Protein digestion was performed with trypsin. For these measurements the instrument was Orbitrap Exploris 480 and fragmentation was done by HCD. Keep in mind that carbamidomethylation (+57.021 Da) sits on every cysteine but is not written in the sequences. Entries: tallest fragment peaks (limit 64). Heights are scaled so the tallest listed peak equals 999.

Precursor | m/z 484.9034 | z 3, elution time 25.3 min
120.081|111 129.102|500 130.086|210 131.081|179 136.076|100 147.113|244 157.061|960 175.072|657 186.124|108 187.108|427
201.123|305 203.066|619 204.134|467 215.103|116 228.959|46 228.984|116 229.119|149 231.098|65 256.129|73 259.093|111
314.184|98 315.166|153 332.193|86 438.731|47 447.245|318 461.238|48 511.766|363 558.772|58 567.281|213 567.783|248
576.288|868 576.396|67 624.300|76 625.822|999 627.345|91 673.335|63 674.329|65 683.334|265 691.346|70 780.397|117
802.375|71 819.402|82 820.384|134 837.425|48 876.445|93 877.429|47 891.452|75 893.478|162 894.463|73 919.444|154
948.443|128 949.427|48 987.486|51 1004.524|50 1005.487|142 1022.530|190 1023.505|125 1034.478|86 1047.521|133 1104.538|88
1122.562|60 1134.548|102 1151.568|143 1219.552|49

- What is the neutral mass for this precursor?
  1451.688 Da, where the mass equals 3 times (m/z − 1.00728).

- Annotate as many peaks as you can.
  y1-H2O at 129.10; y1-NH3 at 130.09; immonium Y at 136.08; y1 at 147.11; a2 at 175.07; y2-H2O at 186.12; y2-NH3 at 187.11; internal-VE-CO at 201.12; b2 at 203.07; y2 at 204.13; internal-DV at 215.10; internal-VE at 229.12; internal-EE-CO at 231.10; internal-EE at 259.09; y3-H2O at 314.18; y3-NH3 at 315.17; y3 at 332.19; y7-NH3++ at 438.73; y7++ at 447.25; y4 at 461.24; y8++ at 511.77; y9-H2O++ at 567.28; y9-H2O++ isotope at 567.78; y9++ at 576.29; y5 at 624.30; y10++ at 625.82; y11-H2O++ at 674.33; y11++ at 683.33; y6 at 780.40; y7 at 893.48; y8-H2O at 1004.52; y8 at 1022.53; y9-NH3 at 1134.55; y9 at 1151.57

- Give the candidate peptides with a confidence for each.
  SDVEELRYEQGK
Est. probability: 99%